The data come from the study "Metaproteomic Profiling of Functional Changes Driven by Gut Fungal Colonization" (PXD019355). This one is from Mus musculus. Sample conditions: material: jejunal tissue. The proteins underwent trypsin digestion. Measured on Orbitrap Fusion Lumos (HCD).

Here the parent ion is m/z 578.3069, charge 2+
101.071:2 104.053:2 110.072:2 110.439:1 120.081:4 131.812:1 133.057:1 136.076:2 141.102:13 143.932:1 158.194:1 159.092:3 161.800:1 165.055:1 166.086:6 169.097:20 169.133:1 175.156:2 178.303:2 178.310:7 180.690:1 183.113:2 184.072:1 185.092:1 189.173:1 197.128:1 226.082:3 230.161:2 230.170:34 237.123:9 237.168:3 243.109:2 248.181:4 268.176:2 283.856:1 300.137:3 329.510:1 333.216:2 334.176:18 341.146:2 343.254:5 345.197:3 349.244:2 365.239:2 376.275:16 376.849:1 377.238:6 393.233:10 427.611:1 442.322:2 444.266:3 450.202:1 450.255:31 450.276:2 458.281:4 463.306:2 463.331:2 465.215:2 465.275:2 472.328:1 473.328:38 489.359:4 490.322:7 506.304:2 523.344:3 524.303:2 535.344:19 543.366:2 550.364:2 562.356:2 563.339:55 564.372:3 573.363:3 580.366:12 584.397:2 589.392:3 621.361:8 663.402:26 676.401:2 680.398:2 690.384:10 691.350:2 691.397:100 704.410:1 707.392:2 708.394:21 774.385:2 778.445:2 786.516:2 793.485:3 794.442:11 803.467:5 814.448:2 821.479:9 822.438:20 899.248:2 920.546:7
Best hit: (tmt)-YGIQMPAF
Estimated probability: 99%
Formula: C52[13C]4H83N10[15N]O13S; Theoretical neutral mass: 1154.5997 Da; Precursor error: -0.4 ppm; Cleavages seen: 7 of 7; Precursor neutral mass: 1154.599 Da; Cleavage: one end was not made by the enzyme
Explained peaks: 166.09: y1, 237.12: y2, 334.18: y3, 465.22: y4, 393.23: b1, 450.26: b2, 563.34: b3, 691.40: b4, 822.44: b5, 365.24: a1, 535.34: a3, 663.40: a4, 794.44: a5, 141.10: int. PA-CO, 169.10: int. PA, 300.14: int. MPA, 101.07: Imm-Q, 104.05: Imm-M, 120.08: Imm-F, 136.08: Imm-Y, 230.17: whole tag